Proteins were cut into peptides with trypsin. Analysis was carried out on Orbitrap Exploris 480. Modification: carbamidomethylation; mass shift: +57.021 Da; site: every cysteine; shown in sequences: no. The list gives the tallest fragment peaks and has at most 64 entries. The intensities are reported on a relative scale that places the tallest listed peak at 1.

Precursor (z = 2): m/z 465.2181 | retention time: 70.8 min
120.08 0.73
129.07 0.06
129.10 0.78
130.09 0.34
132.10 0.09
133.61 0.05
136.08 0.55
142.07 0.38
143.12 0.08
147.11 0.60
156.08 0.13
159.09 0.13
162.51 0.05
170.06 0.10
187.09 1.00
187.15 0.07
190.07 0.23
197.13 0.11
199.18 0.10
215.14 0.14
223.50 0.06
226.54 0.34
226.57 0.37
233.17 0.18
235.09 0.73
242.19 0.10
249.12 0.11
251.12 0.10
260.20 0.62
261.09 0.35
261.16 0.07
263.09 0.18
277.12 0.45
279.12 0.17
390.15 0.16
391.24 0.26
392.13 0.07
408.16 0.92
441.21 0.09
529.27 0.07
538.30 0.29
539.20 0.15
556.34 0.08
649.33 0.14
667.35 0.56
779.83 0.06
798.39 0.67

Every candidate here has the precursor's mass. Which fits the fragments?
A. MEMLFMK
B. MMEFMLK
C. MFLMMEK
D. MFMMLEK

Option B.

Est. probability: 99%
Matched peaks: immonium F at 120.08; y1-H2O at 129.10; y1-NH3 at 130.09; y1 at 147.11; a2 at 235.09; y2-H2O at 242.19; internal EF-CO at 249.12; internal FM-CO at 251.12; y2 at 260.20; internal ME at 261.09; b2 at 263.09; internal EF at 277.12; internal FM at 279.12; internal MEF-H2O at 390.15; y3 at 391.24; b3 at 392.13; internal MEF at 408.16; y4 at 538.30; b4 at 539.20; y5-H2O at 649.33; y5 at 667.35; y6 at 798.39